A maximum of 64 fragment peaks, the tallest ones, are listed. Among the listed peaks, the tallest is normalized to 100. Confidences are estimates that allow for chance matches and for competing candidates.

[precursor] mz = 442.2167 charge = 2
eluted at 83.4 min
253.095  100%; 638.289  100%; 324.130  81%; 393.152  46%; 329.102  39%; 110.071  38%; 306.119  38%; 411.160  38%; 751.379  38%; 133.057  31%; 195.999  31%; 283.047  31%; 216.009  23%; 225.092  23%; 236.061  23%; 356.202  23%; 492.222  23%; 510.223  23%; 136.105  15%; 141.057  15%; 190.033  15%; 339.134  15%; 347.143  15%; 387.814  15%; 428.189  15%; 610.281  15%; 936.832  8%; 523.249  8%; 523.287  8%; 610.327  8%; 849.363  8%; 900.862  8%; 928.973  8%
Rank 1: DHASVQLN
ID confidence: secure, 99%
Precursor error: -0.8 ppm
Matched intensity: 57%
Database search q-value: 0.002
Peak identities:
| m/z | ion |
|---|---|
| 110.071 | Imm-H |
| 253.095 | b2 |
| 306.119 | b3-H2O |
| 324.130 | b3 |
| 393.152 | b4-H2O |
| 411.160 | b4 |
| 492.222 | b5-H2O |
| 510.223 | b5 |
| 638.289 | b6 |
| 751.379 | b7 |

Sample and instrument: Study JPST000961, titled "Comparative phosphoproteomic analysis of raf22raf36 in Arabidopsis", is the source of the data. Species of origin: Arabidopsis thaliana. The proteins were cleaved with trypsin. Which instrument? TripleTOF 5600.